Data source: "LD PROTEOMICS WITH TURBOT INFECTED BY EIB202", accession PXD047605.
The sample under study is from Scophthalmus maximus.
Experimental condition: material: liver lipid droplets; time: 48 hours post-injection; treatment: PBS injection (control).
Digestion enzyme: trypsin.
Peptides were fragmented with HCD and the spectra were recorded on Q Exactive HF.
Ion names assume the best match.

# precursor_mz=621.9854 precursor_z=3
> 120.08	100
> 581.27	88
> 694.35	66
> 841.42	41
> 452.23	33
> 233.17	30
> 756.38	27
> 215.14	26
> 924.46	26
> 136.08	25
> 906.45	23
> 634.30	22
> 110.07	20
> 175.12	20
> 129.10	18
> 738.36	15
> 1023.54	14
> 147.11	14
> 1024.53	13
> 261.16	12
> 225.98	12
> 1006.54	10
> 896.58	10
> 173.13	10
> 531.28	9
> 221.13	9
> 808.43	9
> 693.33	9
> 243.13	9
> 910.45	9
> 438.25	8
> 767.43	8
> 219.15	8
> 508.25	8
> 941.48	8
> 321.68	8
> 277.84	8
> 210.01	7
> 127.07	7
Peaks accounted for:
* 175.12 = y1
* 452.23 = y3
* 581.27 = y4
* 694.35 = y5
* 841.42 = y6
* 243.13 = b2
* 756.38 = b6
* 924.46 = b8
* 1023.54 = b9
* 738.36 = b6-H2O
* 906.45 = b8-H2O
* 215.14 = a2
* 233.17 = internal LF-CO
* 261.16 = internal LF
* 110.07 = immonium H
* 120.08 = immonium F
* 136.08 = immonium Y
Best candidate: ELFQHTPAVFIEYNR 0.99
Elemental formula: C87H126N22O24; Matched intensity: 72%; Cleavages seen: 8 of 14; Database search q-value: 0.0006; Precursor neutral mass: 1862.934 Da; Order taken from the database: E1-L2, F3-T6, P7-A8, Y13-N14